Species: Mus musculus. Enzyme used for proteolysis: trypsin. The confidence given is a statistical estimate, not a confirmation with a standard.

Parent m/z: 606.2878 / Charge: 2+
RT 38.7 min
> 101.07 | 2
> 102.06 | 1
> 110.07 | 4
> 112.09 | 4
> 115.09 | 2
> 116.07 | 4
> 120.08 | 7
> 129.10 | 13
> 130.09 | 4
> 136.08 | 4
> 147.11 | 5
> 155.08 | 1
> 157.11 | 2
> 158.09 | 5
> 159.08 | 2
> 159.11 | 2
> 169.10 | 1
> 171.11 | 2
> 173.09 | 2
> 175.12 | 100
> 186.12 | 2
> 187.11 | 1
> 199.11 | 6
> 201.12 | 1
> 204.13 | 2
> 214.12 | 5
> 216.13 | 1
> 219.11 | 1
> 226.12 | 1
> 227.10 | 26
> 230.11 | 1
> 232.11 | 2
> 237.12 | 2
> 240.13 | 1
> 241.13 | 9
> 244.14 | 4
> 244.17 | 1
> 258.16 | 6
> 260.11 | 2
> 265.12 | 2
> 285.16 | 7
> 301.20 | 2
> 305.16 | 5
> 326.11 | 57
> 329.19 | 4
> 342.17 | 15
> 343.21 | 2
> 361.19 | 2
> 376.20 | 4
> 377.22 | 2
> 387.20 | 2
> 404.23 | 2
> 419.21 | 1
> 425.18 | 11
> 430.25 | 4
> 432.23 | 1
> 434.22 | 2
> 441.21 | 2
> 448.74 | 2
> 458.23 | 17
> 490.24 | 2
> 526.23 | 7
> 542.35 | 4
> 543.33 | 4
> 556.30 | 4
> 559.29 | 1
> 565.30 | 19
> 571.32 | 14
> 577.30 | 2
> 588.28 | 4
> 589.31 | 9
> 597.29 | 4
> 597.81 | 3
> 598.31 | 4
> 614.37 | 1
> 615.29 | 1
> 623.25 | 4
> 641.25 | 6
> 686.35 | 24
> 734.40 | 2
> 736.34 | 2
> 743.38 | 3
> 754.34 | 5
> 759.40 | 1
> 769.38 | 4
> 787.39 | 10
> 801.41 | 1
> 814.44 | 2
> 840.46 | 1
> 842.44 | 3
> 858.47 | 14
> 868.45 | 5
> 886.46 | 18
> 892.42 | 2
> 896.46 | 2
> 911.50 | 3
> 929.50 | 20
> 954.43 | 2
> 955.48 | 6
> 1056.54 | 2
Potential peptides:
1. TRAELDTVC[Trioxidation]R - 0.90
Modified residues: trioxidation on C9
Chemical formula: C46H82N16O20S
Calculated monoisotopic mass: 1210.5612 Da
Matched intensity: 55%
Backbone bonds with an ion: 8 of 9
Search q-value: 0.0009
Explained peaks:
175.12: y1
326.11: y2
686.35: b6
886.46: b8
458.23: b4
858.47: a8
571.32: b5
425.18: y3
787.39: b7
241.13: b2-17
526.23: y4
641.25: y5
258.16: b2
158.09: y1-17
754.34: y6
868.45: b8-18
597.29: parent-18^2
543.33: a5
112.09: immonium R-17
623.25: y5-18
329.19: b3
769.38: b7-18
157.11: y1-18
441.21: b4-17
301.20: a3
102.06: immonium E
759.40: a7
201.12: int(TV)